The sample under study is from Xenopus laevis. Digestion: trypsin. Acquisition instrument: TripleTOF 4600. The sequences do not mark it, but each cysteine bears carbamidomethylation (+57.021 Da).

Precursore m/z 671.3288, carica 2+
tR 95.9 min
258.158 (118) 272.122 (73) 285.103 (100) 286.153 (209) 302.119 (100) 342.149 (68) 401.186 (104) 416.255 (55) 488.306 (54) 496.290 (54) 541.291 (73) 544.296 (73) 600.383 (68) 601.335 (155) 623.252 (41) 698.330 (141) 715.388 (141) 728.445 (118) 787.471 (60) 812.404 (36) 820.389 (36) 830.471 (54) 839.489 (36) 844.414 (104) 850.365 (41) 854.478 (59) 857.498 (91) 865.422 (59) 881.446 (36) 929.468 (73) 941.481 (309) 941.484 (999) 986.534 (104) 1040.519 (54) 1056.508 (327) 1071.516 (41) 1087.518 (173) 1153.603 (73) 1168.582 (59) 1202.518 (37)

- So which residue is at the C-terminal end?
  Arginine, written R.

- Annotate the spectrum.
  1056.508 is y9; 941.481 is y8; 286.153 is b2; 601.335 is y5; 715.388 is y6; 258.158 is a2; 401.186 is b3; 844.414 is y7

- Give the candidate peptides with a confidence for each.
  VWDPENPLTDR, 99%

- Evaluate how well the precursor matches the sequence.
  Against the calculated m/z of 671.3253, the error is +5.2 ppm.

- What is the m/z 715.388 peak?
  Peak at m/z 715.388, assigned y6: the last 6 residues (NPLTDR), charge 1+.